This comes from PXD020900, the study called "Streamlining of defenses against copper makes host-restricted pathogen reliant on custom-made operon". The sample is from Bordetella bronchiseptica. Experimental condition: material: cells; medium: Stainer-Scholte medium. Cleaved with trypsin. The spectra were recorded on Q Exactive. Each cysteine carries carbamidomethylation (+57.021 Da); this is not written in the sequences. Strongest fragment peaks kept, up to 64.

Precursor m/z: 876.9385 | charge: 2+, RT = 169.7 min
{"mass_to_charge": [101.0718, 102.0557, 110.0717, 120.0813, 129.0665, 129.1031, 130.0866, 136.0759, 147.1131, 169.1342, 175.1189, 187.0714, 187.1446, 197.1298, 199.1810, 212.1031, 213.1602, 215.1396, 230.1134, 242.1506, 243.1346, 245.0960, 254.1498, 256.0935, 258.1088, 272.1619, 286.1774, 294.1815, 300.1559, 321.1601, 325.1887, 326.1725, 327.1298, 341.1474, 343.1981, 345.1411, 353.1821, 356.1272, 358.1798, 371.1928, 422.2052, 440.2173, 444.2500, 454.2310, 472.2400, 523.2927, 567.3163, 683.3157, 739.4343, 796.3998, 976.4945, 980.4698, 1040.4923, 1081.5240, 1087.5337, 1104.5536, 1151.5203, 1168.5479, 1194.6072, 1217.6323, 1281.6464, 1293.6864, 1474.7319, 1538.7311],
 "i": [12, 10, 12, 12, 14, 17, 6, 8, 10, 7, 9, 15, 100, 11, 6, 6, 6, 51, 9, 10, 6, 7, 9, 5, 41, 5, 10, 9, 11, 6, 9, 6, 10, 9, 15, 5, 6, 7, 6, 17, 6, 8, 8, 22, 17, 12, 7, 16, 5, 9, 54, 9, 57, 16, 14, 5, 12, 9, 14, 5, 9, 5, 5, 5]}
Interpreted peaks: 147.11 y(1) +K, 294.18 y(2) +F, 523.29 y(5) +GTA, 683.32 y(6) +C, 796.40 y(7) +L, 1040.49 y(9) +PM[Oxidation], 1168.55 y(10) +Q, 1281.65 y(11) +I, 1538.73 y(14) +AGE, 215.14 b(2) +TI, 286.18 b(3) +A, 343.20 b(4) +G, 472.24 b(5) +E, 129.10 y(1)-18, 130.09 y(1)-17, 976.49 y(9)-64, 1104.55 y(10)-64, 1151.52 y(10)-17, 1217.63 y(11)-64, 1474.73 y(14)-64, 197.13 b(2)-18, 325.19 b(4)-18, 454.23 b(5)-18, 567.32 b(6)-18, 187.14 a(2), 129.07 internal-AG, 187.07 internal-GE, 212.10 internal-GTA-18, 230.11 internal-GTA, 242.15 internal-IQ, 243.13 internal-EI, 245.10 internal-PM[Oxidation], 258.11 internal-AGE, 300.16 internal-GEI, 353.18 internal-EIQ-18, 358.18 internal-PM[Oxidation]L, 371.19 internal-EIQ, 101.07 immonium Q, 102.06 immonium E, 120.08 immonium F
ID: TIAGEIQPM[Oxidation]LCGTAFK
Match probability: 99%
Not ruled out: none found
PTMs: oxidation on M9 | Molecular formula: C76H125N19O24S2 | Backbone bonds with an ion: 11 of 15 | Species: Bordetella bronchiseptica | Observed mass: 1751.862 Da